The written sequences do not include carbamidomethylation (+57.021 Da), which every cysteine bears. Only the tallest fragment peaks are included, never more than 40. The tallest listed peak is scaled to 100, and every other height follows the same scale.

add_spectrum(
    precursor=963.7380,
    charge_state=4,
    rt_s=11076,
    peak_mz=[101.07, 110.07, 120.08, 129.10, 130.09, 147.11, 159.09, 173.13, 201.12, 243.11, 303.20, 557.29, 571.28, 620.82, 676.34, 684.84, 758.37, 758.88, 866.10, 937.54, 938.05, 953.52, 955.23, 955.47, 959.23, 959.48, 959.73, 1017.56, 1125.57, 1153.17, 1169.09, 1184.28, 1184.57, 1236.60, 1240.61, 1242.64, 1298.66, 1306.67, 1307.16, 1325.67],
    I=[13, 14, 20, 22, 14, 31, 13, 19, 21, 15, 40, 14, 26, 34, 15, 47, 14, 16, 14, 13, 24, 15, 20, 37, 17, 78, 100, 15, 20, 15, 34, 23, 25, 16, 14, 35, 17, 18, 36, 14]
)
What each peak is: 147.11 [y1 +K] | 303.20 [y3 +GV] | 1017.56 [y18++] | 1125.57 [y20++ +SE] | 1169.09 [y21++ +S] | 1242.64 [y22++ +F] | 1306.67 [y23++ +Q] | 955.47 [b9] | 571.28 [b10++ +W] | 1240.61 [b11 +V] | 620.82 [b11++] | 684.84 [b12++ +Q] | 758.37 [b13++ +F] | 129.10 [y1-H2O] | 130.09 [y1-NH3] | 676.34 [b12-NH3++] | 959.23 [p-H2O++++] | 959.48 [p-NH3++++] | 101.07 [imm Q] | 110.07 [imm H] | 120.08 [imm F] | 159.09 [imm W] | 959.73 [p-NH3++++ iso1] | 1307.16 [y23++ iso1]
Peptide call: ETGFHRGLGWVQFSSEEGLRNALQQENHIIDGVK
Confidence: 90%
Modifications: none; Theoretical neutral mass: 3850.9139 Da; Error: +2.3 ppm; Share of listed intensity explained: 72%; Species: Homo sapiens; Neutral mass: 3850.923 Da

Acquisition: The sample was obtained from Homo sapiens. Digestion was done with trypsin. Fragmentation method: HCD.